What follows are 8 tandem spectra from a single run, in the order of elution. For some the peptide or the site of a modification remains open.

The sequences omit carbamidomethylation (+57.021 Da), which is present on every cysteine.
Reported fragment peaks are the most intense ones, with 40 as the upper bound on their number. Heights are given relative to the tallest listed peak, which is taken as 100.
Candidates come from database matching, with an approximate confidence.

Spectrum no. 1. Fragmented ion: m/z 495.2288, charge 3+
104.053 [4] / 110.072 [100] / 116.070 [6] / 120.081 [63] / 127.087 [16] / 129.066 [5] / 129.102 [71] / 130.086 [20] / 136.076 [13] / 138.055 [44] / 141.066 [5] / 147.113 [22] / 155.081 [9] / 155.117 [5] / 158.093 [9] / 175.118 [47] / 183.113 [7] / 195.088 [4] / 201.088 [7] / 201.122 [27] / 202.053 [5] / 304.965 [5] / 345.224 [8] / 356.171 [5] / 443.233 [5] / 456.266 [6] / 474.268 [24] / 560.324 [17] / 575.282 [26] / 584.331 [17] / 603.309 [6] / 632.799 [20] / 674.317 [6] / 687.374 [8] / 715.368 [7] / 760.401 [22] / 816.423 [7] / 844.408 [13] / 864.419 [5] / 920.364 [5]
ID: AM(+15.99)DERNFEEAVR isolated at M+1
Estimated confidence: 99%
Other possibilities: -
Calculated mass: 1481.6569 Da
Annotated peaks: 104.053 (immonium M), 120.081 (immonium F), 155.081 (b2-CH4SO), 158.093 (y1-NH3), 175.118 (y1), 345.224 (y3), 474.268 (y4), 575.282 (y9²⁺), 603.309 (y5), 632.799 (y10²⁺), 864.419 (y7)

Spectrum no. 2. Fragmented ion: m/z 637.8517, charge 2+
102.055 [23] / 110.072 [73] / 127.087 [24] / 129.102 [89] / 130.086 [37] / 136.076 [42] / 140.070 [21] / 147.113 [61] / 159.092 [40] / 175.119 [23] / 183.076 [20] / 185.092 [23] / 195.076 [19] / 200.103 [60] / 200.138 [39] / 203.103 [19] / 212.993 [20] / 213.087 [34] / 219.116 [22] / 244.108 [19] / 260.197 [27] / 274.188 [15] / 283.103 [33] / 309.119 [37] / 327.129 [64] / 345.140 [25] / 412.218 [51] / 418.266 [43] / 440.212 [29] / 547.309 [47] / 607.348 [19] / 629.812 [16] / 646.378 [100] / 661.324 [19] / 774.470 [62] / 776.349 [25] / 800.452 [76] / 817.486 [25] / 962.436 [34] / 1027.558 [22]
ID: ETNIK(+43.01)VESAIK
Estimated confidence: 90%
Other possibilities: -
Calculated mass: 1273.6878 Da
Error: +0.8 ppm
Annotated peaks: 102.055 (a1), 129.102 (y1-H2O), 130.086 (y1-NH3), 147.113 (y1), 203.103 (a2), 213.087 (b2-H2O), 260.197 (y2), 327.129 (b3-H2O), 345.140 (b3), 418.266 (y4), 440.212 (b4-H2O), 547.309 (y5), 646.378 (y6), 800.452 (y7-NH3), 817.486 (y7)

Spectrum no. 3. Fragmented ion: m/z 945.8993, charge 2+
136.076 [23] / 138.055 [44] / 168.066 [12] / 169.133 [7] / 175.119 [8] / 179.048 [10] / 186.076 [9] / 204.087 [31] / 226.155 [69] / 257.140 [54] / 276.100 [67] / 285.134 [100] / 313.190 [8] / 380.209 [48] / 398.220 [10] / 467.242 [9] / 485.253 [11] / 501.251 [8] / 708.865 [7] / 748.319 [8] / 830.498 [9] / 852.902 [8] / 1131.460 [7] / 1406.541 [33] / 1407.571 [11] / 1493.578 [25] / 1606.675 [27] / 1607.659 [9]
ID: HFLSPADDEMCSPKPC
Estimated confidence: 90%
Other possibilities: -
Calculated mass: 1889.7746 Da
Error: +5.0 ppm
Termini: one end was not made by the enzyme
Annotated peaks: 179.048 (y1), 226.155 (internal-PK), 257.140 (a2), 276.100 (y2), 285.134 (b2), 313.190 (internal-SPK), 380.209 (b3-H2O), 398.220 (b3), 467.242 (b4-H2O), 485.253 (b4), 501.251 (y4), 748.319 (y6), 1406.541 (y12), 1493.578 (y13), 1606.675 (y14)

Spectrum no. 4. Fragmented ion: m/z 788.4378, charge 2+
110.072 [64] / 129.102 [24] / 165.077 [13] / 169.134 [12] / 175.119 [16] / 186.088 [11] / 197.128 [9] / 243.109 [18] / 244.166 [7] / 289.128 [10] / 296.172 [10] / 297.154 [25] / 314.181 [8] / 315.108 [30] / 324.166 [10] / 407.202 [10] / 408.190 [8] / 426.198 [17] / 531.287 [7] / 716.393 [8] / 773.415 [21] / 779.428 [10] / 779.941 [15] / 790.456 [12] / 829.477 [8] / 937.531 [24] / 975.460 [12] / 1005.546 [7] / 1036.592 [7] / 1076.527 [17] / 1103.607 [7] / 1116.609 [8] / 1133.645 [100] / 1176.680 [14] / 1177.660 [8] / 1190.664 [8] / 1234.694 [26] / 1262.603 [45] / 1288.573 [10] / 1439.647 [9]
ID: unassigned

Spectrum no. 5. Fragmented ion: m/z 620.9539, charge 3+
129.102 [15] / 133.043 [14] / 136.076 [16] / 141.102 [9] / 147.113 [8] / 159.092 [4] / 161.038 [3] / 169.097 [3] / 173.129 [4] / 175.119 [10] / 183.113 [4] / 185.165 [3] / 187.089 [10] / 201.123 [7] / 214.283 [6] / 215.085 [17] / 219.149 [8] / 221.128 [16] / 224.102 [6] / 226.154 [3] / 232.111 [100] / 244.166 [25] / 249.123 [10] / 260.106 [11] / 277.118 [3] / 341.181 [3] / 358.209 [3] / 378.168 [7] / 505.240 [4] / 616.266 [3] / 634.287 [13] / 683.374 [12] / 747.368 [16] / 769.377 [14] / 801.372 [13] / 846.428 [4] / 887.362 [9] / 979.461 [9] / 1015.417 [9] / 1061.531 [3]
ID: CVTFEVEQVIEM(+15.99)NPK + a sodium ion in place of a proton (+21.982 Da) (site open)
Estimated confidence: 90%
Other possibilities: -
Annotated peaks: 129.102 (y1-H2O), 133.043 (a1), 147.113 (y1), 173.129 (internal-VT-CO), 183.113 (internal-VT-H2O), 201.123 (internal-VT), 221.128 (internal-TF-CO), 226.154 (y2-H2O), 232.111 (a2), 244.166 (y2), 249.123 (internal-TF), 260.106 (b2), 341.181 (y3-NH3), 358.209 (y3), 505.240 (y4), 634.287 (y5), 683.374 (y6-CH4SO), 747.368 (y6), 769.377 (y13-CH4SO²⁺), 801.372 (y13²⁺), 887.362 (b7), 1015.417 (b8)

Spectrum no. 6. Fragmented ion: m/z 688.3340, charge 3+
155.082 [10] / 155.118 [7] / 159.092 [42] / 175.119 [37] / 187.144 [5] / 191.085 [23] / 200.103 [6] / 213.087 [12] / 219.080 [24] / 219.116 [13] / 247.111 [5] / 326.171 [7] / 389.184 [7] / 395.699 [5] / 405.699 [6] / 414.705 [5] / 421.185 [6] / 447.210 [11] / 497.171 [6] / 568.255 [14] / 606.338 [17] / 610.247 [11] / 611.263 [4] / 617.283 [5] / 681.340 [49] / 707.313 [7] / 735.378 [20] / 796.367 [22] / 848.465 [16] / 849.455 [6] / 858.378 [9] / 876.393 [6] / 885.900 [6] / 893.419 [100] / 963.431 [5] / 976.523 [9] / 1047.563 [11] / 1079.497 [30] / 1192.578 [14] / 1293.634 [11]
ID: M(+15.99)ATK(+43.01)AAHTLWPDLFMDR
Estimated confidence: 80%
Other possibilities: another sequence or form (20%)
Annotated peaks: 155.082 (b2-CH4SO), 159.092 (immonium W), 175.119 (y1), 191.085 (a2), 213.087 (internal-PD), 219.080 (b2), 326.171 (internal-PDL), 421.185 (y3), 447.210 (y7²⁺), 568.255 (y4), 681.340 (y5), 796.367 (y6), 876.393 (y7-NH3), 893.419 (y7), 1079.497 (y8), 1192.578 (y9), 1293.634 (y10)

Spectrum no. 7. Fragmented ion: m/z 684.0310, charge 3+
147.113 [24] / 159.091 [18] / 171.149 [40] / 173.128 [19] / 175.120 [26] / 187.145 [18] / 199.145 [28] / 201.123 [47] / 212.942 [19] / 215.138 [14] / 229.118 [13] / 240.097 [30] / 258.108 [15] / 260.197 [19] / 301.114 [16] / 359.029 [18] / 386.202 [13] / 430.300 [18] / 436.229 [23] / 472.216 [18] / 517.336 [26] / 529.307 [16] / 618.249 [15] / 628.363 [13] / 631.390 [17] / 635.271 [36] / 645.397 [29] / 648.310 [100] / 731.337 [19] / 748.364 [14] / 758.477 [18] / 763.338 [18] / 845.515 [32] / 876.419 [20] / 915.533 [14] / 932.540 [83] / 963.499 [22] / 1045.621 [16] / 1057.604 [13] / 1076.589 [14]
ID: K(+43.01)DGQYLEQISSIQSGIIK
Estimated confidence: 60%
Other possibilities: (+43.01)-KDGQYLEQISSIQSGIIK (25%)
Annotated peaks (best match): 147.113 (y1), 173.128 (internal-IS-CO), 187.145 (y3²⁺), 201.123 (internal-IS), 240.097 (internal-EQ-H2O), 258.108 (internal-EQ), 260.197 (y2), 301.114 (internal-DGQ), 386.202 (internal-IQSG), 430.300 (y4), 472.216 (b4), 517.336 (y5), 618.249 (b5-NH3), 628.363 (y6-NH3), 635.271 (b5), 645.397 (y6), 731.337 (b6-NH3), 748.364 (b6), 758.477 (y7), 845.515 (y8), 932.540 (y9), 1045.621 (y10)

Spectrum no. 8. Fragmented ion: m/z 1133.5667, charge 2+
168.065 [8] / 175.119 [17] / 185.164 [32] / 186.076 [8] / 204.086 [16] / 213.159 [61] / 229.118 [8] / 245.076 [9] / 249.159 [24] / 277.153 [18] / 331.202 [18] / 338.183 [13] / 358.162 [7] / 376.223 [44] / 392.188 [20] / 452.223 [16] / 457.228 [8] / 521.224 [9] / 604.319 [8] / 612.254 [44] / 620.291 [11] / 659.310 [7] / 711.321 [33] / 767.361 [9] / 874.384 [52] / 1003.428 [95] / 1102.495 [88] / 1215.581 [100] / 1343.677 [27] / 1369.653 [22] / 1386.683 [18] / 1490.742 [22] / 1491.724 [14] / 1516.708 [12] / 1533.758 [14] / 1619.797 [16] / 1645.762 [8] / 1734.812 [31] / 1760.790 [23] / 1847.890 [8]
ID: not identified

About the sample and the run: Sample origin: Dreissena polymorpha. Cleaved with trypsin. Analysis was carried out on Q Exactive HF.